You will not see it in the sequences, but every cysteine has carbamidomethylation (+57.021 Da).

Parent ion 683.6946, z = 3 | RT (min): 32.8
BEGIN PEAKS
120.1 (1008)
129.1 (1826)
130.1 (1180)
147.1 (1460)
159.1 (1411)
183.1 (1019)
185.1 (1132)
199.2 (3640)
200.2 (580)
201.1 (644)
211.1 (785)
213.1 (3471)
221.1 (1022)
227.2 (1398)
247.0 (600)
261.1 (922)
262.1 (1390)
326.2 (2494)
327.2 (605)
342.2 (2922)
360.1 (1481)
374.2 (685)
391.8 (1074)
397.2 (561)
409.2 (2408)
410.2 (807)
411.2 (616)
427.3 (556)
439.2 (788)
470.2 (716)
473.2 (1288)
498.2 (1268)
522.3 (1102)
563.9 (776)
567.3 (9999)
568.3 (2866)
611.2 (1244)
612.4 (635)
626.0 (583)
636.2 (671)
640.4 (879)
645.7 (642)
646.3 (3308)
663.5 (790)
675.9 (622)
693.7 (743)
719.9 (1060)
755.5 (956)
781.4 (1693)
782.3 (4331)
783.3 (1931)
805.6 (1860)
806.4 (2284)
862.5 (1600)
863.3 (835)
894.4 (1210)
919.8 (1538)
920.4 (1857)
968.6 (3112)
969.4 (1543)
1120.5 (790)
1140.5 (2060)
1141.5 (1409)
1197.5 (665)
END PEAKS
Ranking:
1. IPDITAIKDNWPYIFDK (0.99)
Mods: none; Elemental formula: C98H145N21O27; Calculated monoisotopic mass: 2048.0619 Da; Bond coverage: 12 of 16; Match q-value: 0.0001; Observed mass: 2048.062 Da
Fragment ions: 120.1 immonium F | 129.1 y1-H2O+ | 147.1 y1+ | 159.1 immonium W | 183.1 a2+ | 211.1 b2+ | 262.1 y2+ | 326.2 b3+ | 391.8 y6++ | 409.2 y3+ | 410.2 y3+ iso1 | 439.2 b4+ | 522.3 y4+ | 611.2 b6+ | 646.3 y16+++ | 663.5 y10++ | 719.9 y11++ | 755.5 y12++ or b13-H2O++ | 782.3 y6+ | 783.3 y6+ iso1 | 806.4 y13++ | 862.5 y14++ | 894.4 b15++ | 920.4 y15++ | 968.6 y16++ or y7+ | 1197.5 y9+

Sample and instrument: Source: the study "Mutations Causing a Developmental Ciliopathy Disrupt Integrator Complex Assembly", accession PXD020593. Organisms in this study: Drosophila melanogaster and Homo sapiens. Recorded for this sample: strain: S2. Digestion was done with trypsin. Instrument = Orbitrap Fusion. Fragment m/z values are accurate only to about 0.5.